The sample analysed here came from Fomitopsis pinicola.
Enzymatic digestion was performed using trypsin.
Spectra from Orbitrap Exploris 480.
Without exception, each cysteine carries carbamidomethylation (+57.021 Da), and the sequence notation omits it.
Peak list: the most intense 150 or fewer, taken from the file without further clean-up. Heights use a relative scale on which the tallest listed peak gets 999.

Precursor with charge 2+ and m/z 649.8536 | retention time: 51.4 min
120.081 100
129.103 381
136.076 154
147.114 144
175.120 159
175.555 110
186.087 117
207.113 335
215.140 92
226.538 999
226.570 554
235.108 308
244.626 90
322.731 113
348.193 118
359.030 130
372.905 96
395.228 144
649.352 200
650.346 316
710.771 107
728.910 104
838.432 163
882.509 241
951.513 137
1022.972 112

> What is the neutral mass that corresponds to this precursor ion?
Neutral mass: 1297.693 Da; formula: (m/z − 1.00728) × 2.

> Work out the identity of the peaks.
y(1)+ 147.114, y(3)+ 395.228, y(7)+ 838.432, y(8)+ 951.513, b(2)+ 235.108, b(3)+ 348.193, y(1)-H2O+ 129.103, a(2)+ 207.113, Imm-F 120.081

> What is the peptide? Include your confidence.
SFLLEKADTFK [high]

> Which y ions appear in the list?
y1, y3, y7 and y8.

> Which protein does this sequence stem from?
phosphoglucomutase (alpha-D-glucose-1,6-bisphosphate-dependent) (FOMPIDRAFT_1022996, S8EFE5, Fomitopsis schrenkii), residues 201 to 211.